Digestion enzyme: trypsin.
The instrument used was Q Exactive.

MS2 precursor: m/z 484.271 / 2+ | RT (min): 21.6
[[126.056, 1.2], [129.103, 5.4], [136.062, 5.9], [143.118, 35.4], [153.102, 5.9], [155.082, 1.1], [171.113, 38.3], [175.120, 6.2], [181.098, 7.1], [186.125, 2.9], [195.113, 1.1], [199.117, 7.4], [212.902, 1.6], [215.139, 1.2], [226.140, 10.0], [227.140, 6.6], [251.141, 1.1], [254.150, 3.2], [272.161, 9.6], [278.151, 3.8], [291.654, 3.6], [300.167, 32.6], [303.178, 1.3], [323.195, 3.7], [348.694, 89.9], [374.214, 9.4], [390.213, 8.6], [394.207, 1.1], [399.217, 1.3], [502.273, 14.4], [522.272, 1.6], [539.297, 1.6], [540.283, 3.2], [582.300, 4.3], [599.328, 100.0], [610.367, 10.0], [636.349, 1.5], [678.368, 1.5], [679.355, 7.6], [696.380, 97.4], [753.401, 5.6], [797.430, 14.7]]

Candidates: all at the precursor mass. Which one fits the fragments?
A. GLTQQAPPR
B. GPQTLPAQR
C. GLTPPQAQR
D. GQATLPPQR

It is C, GLTPPQAQR.

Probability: 99%
Peak labels: 143.12 -> a2+, 153.10 -> b2-H2O+, 171.11 -> b2+, 175.12 -> y1+, 195.11 -> int PP, 215.14 -> int LT, 254.15 -> b3-H2O+, 272.16 -> b3+, 291.65 -> y5-NH3++, 300.17 -> y5++, 303.18 -> y2+, 348.69 -> y6++, 374.21 -> y3+, 390.21 -> y7-H2O++, 394.21 -> int PPQA, 399.22 -> y7++, 502.27 -> y4+, 522.27 -> int PPQAQ, 582.30 -> y5-NH3+, 599.33 -> y5+, 679.36 -> y6-NH3+, 696.38 -> y6+, 797.43 -> y7+